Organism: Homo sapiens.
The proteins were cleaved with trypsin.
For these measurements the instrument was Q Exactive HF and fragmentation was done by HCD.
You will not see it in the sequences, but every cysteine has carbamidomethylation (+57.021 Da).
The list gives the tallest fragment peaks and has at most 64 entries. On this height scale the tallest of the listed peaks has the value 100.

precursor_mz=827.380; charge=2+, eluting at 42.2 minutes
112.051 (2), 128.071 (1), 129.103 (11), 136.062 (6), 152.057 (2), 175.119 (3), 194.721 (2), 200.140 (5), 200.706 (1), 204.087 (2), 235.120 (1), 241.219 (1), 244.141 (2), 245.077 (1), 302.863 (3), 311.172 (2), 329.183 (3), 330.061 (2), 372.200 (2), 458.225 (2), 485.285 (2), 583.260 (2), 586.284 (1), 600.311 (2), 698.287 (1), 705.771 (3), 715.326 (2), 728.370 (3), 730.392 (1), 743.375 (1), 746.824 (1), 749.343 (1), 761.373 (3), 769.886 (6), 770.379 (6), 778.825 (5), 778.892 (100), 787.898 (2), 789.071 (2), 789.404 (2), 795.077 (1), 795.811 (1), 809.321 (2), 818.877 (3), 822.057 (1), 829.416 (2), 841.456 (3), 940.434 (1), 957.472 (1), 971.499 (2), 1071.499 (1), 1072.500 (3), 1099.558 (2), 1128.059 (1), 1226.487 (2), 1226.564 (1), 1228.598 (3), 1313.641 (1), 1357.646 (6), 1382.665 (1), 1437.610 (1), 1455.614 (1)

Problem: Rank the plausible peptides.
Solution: AKEEQELQDIQS(+79.97)R
P(correct): 99%

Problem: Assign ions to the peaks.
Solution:
m/z 175.119: y1
m/z 200.140: b2
m/z 244.141: y2-H3PO4
m/z 311.172: b3-H2O
m/z 329.183: b3
m/z 372.200: y3-H3PO4
m/z 458.225: b4
m/z 485.285: y4-H3PO4
m/z 583.260: y4
m/z 586.284: b5
m/z 600.311: y5-H3PO4
m/z 698.287: y5
m/z 715.326: b6
m/z 728.370: y6-H3PO4
m/z 809.321: y6-NH3
m/z 841.456: y7-H3PO4
m/z 1071.499: b9

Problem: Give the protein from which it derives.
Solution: Isoform 4 of Neuronal membrane glycoprotein M6-b (GPM6B, Q13491-4), residues 307 to 319.

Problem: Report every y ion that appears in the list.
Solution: y1, y4 and y5.